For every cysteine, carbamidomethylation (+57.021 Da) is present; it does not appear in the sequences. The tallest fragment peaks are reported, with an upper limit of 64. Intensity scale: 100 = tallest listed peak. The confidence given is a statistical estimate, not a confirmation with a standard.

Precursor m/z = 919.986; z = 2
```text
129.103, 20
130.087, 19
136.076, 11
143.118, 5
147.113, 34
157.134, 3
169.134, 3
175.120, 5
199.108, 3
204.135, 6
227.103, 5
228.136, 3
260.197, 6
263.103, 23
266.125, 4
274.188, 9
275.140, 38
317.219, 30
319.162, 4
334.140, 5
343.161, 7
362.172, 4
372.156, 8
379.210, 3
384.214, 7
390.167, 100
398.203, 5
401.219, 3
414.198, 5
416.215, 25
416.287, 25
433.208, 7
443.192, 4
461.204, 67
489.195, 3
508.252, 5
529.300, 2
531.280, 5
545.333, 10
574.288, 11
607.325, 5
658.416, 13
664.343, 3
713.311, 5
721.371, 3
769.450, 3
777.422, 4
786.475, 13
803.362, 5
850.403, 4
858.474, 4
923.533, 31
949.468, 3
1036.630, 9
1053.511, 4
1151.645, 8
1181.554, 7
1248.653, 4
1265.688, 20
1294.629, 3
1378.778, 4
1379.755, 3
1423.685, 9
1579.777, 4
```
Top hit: (fo)-VFDALNDIHQLEVGIK (prob. 85%)
Modified residues: formylation on the N-terminus
Chemical formula: C83H131N21O26
Bonds covered: 14 of 15
From protein: Pyruvate carboxylase (SMACR_05967, A0A8S8ZUM7)
Residues: 649-664
Protein's organism: Sordaria macrospora
Observed mass: 1837.957 Da
Ion assignments:
```text
129.103, 20 <y1-H2O>
130.087, 19 <y1-NH3>
136.076, 11 <?>
143.118, 5 <?>
147.113, 34 <y1>
157.134, 3 <?>
169.134, 3 <?>
175.120, 5 <?>
199.108, 3 <?>
204.135, 6 <?>
227.103, 5 <?>
228.136, 3 <internal LN>
260.197, 6 <y2>
263.103, 23 <internal FD>
266.125, 4 <internal HQ>
274.188, 9 <?>
275.140, 38 <b2>
317.219, 30 <y3>
319.162, 4 <?>
334.140, 5 <internal FDA>
343.161, 7 <internal LND>
362.172, 4 <a3>
372.156, 8 <b3-H2O>
379.210, 3 <internal IHQ>
384.214, 7 <?>
390.167, 100 <b3>
398.203, 5 <?>
401.219, 3 <?>
414.198, 5 <internal DALN>
416.215, 25 <?>
416.287, 25 <y4>
433.208, 7 <a4>
443.192, 4 <b4-H2O>
461.204, 67 <b4>
489.195, 3 <?>
508.252, 5 <internal HQLE>
529.300, 2 <?>
531.280, 5 <?>
545.333, 10 <y5>
574.288, 11 <b5>
607.325, 5 <?>
658.416, 13 <y6>
664.343, 3 <?>
713.311, 5 <?>
721.371, 3 <?>
769.450, 3 <y7-NH3>
777.422, 4 <?>
786.475, 13 <y7>
803.362, 5 <b7>
850.403, 4 <?>
858.474, 4 <?>
923.533, 31 <y8>
949.468, 3 <?>
1036.630, 9 <?>
1053.511, 4 <b9>
1151.645, 8 <y10>
1181.554, 7 <b10>
1248.653, 4 <y11-NH3>
1265.688, 20 <y11>
1294.629, 3 <?>
1378.778, 4 <y12>
1379.755, 3 <?>
1423.685, 9 <b12>
1579.777, 4 <b14>
```

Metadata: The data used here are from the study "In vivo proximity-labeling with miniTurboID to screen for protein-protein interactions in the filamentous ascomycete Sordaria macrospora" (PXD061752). Sampled organism(s): Sordaria macrospora. Mycelium grown 3 days in BMM, biotin pulse; lysis, Strep-Tactin affinity capture of biotinylated proteins, SDS-PAGE, in-gel trypsin digestion, C18 StageTips; nanoLC C18 on Q Exactive HF, data-dependent top10 HCD; MaxQuant LFQ. Experimental condition: material: mycelium, biotin affinity-enriched proteins; medium: Biomalt maize medium. The protease here was trypsin. Analysis was carried out on Q Exactive HF. Processing: isotope clusters collapsed and converted to charge 1; other peaks left as measured.